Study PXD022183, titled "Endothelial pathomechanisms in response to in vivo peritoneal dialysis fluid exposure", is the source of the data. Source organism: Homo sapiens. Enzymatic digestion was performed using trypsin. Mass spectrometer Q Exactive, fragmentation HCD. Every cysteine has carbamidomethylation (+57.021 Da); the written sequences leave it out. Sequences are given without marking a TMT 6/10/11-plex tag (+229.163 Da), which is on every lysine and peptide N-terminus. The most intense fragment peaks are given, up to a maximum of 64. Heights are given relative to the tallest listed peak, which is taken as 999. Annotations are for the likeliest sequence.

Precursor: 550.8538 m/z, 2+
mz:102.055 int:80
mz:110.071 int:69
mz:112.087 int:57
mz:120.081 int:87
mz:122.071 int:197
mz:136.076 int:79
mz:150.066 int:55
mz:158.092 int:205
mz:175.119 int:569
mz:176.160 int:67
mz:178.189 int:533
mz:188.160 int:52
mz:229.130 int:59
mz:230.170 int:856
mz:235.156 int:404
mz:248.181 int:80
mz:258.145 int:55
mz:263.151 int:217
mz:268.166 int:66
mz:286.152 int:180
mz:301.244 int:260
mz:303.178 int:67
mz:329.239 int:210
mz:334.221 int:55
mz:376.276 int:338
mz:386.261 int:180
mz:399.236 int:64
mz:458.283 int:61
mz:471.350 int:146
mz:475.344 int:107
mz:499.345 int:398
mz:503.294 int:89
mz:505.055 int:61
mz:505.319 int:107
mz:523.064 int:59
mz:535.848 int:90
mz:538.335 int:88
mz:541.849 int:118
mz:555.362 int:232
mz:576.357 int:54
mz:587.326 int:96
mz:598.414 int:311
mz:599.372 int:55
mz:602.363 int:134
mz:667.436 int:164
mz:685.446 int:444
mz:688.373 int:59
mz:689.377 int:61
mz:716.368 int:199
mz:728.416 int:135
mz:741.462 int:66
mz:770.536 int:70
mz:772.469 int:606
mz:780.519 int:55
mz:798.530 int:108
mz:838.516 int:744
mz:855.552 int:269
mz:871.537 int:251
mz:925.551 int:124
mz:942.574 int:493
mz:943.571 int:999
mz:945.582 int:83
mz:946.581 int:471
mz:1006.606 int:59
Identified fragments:
175.119  y1+ +R
303.178  y3+ +GA
503.294  y5+ +SL
602.363  y6+ +V
772.469  y8+ +GI
329.239  b1+ +V
386.261  b2+ +G
499.345  b3+ +I
598.414  b4+ +V
685.446  b5+ +S
798.530  b6+ +L
855.552  b7+ +G
158.092  y1-NH3+
229.130  y2-NH3+
286.152  y3-NH3+
399.236  y4-NH3+
667.436  b5-H2O+
780.519  b6-H2O+
301.244  a1+
471.350  a3+
770.536  a6+
541.849  p-H2O++
258.145  SLG internal
112.087  imm R-NH3
230.170  tag ion
Interpretation: VGIVSLGAR
Assignment confidence: 99%
Could also be: -
Elemental formula: C46[13C]4H90N13[15N]O13
Precursor error: +1.3 ppm
Source protein: Stabilin-1 (STAB1, Q9NY15)
Residues: 2280-2288
Species: Homo sapiens
Observed mass: 1099.693 Da
Order taken from the database: none